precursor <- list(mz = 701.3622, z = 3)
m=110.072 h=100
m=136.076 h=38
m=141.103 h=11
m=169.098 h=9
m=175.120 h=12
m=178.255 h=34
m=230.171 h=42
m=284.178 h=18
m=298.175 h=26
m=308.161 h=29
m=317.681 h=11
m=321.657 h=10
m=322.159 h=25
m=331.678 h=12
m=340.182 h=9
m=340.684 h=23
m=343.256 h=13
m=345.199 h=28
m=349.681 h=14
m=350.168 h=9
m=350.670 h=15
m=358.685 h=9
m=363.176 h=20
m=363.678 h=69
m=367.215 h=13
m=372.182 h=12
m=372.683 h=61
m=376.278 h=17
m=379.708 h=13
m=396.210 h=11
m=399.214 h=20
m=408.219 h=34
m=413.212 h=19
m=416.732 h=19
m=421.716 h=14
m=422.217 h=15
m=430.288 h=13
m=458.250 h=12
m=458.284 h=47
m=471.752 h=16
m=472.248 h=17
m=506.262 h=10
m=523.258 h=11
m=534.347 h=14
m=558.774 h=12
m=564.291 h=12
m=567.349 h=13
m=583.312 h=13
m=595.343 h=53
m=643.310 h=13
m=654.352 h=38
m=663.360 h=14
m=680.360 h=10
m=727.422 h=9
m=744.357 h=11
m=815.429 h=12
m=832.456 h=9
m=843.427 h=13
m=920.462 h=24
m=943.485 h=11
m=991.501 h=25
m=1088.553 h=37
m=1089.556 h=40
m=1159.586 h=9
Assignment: [TMT6plex]-DLHYGQAPAGAEVFNAGR
Reliability: 99%
Mods: a TMT 6/10/11-plex tag on the N-terminus
Theoretical neutral mass: 2101.0544 Da
Matched intensity: 50%
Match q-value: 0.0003
Protein: ABC3 transporter permease C-terminal domain-containing protein (Dhaf_1694, B8FPS6)
Taxon: Desulfitobacterium hafniense
Neutral mass: 2101.065 Da
Stretches of unproven order: G10-E12, N15-G17
Annotation: 110.072 = Imm-H; 595.343 = b3; 458.284 = b2; 230.171 = cleaved tag; 1089.556 = y11 13C; 136.076 = Imm-Y; 1088.553 = y11; 408.219 = b5++; 345.199 = b1; 298.175 = b3++; 991.501 = y10; 920.462 = y9; 399.214 = b5-H2O++; 472.248 = b6++; 663.360 = y6; 430.288 = a2; 843.427 = b14++; 379.708 = b4++; 567.349 = a3; 564.291 = y5; 815.429 = b5; 175.120 = y1; 943.485 = b6; 141.103 = internal AP-CO; 169.098 = internal AP; 1159.586 = y12

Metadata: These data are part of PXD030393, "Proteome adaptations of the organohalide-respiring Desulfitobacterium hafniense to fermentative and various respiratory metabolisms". Material from Desulfitobacterium hafniense DCB-2 was analysed. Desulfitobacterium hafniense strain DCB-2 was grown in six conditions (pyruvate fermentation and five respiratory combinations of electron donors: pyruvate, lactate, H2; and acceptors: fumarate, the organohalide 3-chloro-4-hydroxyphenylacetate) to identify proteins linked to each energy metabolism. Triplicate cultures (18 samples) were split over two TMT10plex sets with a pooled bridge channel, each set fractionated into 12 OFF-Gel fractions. Recorded for this sample: strain: DCB-2; material: cells; extract: OFF-Gel peptide fraction; fraction: 05. The sample was digested using trypsin. Tandem mass spectra were obtained on Orbitrap Fusion Lumos by means of HCD fragmentation.